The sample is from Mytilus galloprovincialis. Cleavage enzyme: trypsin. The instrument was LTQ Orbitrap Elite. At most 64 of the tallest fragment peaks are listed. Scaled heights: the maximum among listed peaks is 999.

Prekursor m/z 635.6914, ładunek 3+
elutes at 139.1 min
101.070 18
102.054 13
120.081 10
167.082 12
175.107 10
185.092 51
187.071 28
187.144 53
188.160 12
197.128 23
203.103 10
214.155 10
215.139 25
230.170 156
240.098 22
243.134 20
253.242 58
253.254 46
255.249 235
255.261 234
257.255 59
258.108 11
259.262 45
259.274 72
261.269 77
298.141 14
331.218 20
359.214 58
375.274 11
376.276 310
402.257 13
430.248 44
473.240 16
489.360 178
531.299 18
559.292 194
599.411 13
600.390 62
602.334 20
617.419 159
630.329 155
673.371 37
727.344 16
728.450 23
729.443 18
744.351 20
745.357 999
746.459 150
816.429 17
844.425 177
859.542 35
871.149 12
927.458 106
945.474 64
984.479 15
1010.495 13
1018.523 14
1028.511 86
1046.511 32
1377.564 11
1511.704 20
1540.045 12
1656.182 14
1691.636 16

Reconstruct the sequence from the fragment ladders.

The precursor m/z of 635.6914 at charge 3+ translates to a neutral mass of 1904.052 Da.

y series, C-terminal end first, starting from the mass of water plus a proton (19.018):
y1 376.276: +357.258 = K(+229.16)
y2 489.360: +113.084 = L/I
y3 617.419: +128.059 = Q
y4 746.459: +129.040 = E
y5 859.542: +113.083 = L/I
Delta mass, final y ion to intact peptide (MH+): 1045.52 = an open gap

b ladder, read from the N-terminal end, beginning with a proton (1.007):
b1 359.214: +358.207 = E with the terminal +229.16
b2 430.248: +71.034 = A
b3 559.292: +129.044 = E
b4 630.329: +71.037 = A
b5 745.357: +115.028 = D
b6 844.425: +99.068 = V
b7 945.474: +101.049 = T
b8 1046.511: +101.037 = T

The spectrum is assigned to [TMT6plex]-EAEADVTTLEQIK[TMT6plex], calculated mass 1904.051 Da. Caveat: nothing in these steps tells L from I.

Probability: 0.99
Peak identities: 101.07 imm. Q | 102.05 imm. E | 175.11 int(TT-CO) | 185.09 int(TT-H2O) | 187.07 int(AD) | 187.14 int(TL-CO) | 197.13 int(TL-H2O) | 203.10 int(TT) | 215.14 int(TL) | 230.17 tag ion | 240.10 int(EQ-H2O) | 243.13 int(LE) | 258.11 int(EQ) | 331.22 a1 | 359.21 b1 | 376.28 y1 | 402.26 a2 | 430.25 b2 | 489.36 y2 | 531.30 a3 | 559.29 b3 | 599.41 y3-H2O | 600.39 y3-NH3 | 602.33 a4 | 617.42 y3 | 630.33 b4 | 727.34 b5-H2O | 728.45 y4-H2O | 729.44 y4-NH3 | 745.36 b5 | 746.46 y4 | 816.43 a6 | 844.43 b6 | 859.54 y5 | 927.46 b7-H2O | 945.47 b7 | 1018.52 a8 | 1028.51 b8-H2O | 1046.51 b8